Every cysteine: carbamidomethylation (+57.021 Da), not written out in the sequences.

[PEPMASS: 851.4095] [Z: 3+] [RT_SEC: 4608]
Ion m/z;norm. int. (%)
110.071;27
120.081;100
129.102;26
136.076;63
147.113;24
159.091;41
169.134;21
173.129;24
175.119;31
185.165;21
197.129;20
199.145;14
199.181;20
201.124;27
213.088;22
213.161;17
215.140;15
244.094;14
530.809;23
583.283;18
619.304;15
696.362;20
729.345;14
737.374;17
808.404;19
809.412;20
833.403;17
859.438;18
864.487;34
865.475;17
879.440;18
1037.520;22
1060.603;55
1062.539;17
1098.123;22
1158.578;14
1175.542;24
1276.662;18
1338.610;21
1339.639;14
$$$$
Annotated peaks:
120.081	imm(F)
136.076	imm(Y)
175.119	y_1
199.145	b_2
583.283	y_5
696.362	y_6
859.438	y_7
1175.542	y_10
1338.610	y_11
First choice: VVQPDAAFCLLYNSDYLTGYSR
ID confidence: 90%
Calculated mass: 2551.2053 Da
Error: +0.5 ppm
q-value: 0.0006
Order taken from the database: Q3-L11, N13-D15, T18-S21

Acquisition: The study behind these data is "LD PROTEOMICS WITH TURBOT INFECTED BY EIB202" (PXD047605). Biological source: Scophthalmus maximus. Sample conditions: material: liver lipid droplets; time: 48 hours post-injection; treatment: PBS injection (control). Digestion protease: trypsin. MS instrument: Q Exactive HF | fragmentation: HCD.